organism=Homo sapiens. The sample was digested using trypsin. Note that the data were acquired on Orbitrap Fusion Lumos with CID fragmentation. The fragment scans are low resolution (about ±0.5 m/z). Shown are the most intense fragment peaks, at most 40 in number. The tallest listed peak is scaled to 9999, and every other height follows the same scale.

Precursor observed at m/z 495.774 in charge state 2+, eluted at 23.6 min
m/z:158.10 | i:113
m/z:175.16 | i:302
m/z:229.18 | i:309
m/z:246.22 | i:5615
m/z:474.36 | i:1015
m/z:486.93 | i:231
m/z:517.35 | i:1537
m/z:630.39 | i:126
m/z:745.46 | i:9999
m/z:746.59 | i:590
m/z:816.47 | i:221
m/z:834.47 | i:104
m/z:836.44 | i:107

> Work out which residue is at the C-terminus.
Arginine, written R.

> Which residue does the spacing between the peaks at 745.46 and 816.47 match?
Spacing 71.01 -> alanine (A), residue mass 71.04.

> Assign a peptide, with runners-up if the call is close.
[TMT6plex]-ATDLDAR - near certain, 98%

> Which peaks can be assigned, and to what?
175.16: y1
246.22: y2
474.36: y4
517.35: b3
630.39: b4
745.46: b5
816.47: b6
158.10: y1-NH3
229.18: y2-NH3
486.93: parent-H2O²⁺
746.59: b5 M+1